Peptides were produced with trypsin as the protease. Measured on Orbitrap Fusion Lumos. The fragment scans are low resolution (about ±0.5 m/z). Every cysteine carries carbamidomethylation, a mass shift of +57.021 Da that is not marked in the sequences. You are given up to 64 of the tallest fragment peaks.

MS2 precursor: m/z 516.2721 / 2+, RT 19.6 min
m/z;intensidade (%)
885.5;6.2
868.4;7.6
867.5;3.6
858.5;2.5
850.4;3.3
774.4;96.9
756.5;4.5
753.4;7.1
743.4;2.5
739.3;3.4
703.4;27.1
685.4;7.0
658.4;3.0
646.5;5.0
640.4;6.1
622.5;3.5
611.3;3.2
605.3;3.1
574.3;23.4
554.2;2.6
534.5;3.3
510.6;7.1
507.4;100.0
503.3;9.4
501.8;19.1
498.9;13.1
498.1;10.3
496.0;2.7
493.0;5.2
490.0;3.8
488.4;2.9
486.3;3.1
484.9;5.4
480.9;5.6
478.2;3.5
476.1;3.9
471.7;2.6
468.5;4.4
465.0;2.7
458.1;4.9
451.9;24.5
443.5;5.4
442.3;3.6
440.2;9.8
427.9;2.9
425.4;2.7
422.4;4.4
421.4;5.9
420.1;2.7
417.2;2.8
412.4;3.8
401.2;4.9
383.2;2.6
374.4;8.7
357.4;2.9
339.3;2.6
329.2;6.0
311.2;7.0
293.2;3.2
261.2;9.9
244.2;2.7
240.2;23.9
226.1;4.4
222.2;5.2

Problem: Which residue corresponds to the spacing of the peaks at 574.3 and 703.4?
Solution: The difference is 129.1, which corresponds to glutamate (E), residue mass 129.0.

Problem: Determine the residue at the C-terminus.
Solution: Lysine, K.

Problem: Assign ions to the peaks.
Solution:
y2 +NK	261.2
y3 +L	374.4
y4 +E	503.3
y5 +A	574.3
y6 +E	703.4
y7 +A	774.4
y8^2 +K	451.9
b3 +EKA	329.2
b6 +EAE	658.4
y2-NH3	244.2
y4-NH3	486.3
y6-H2O	685.4
y7-H2O	756.5
b2-H2O	240.2
b3-H2O	311.2
b4-H2O	440.2
b6-H2O	640.4
b7-H2O	753.4
b8-H2O	867.5
b8-NH3	868.4
prec-H2O^2	507.4

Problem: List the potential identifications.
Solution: EKAEAELNK (confidence 99%)

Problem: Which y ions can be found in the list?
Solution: y2, y3, y4, y5, y6, y7 and y8.

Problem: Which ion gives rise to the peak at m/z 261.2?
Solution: m/z 261.2 represents y2, namely the last 2 residues (NK), charge 1+.